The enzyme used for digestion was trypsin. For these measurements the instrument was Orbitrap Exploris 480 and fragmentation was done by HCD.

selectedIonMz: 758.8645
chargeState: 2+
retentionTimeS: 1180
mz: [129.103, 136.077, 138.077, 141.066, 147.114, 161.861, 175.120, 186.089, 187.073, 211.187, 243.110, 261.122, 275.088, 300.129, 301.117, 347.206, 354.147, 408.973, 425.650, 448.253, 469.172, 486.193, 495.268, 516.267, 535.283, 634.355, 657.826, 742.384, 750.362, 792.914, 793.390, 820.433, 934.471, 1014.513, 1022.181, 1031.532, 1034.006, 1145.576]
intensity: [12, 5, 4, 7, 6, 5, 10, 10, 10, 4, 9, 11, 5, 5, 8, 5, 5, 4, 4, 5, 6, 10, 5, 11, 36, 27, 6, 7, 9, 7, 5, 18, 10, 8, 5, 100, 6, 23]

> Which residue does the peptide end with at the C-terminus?
Arginine, R.

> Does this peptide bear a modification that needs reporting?
No, nothing to report.

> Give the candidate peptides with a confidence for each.
1) ADGQNPNWVSTTAR [firm]

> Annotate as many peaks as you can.
y1 (175.120), int(GQ) (186.089), b2 (187.073), int(QN) (243.110), int(GQN) (300.129), int(DGQ) (301.117), y3 (347.206), b4-H2O (354.147), y4 (448.253), b5-NH3 (469.172), b5 (486.193), y9²⁺ (516.267), y5 (535.283), y6 (634.355), y7 (820.433), y8 (934.471), y9-NH3 (1014.513), y9 (1031.532), y10 (1145.576)

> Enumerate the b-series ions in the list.
b2 and b5.

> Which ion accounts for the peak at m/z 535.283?
The identity of the m/z 535.283 peak is y5: the last 5 residues (STTAR), charge 1+.

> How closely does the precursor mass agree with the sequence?
With a calculated m/z of 758.8606, the error comes to +5.2 ppm.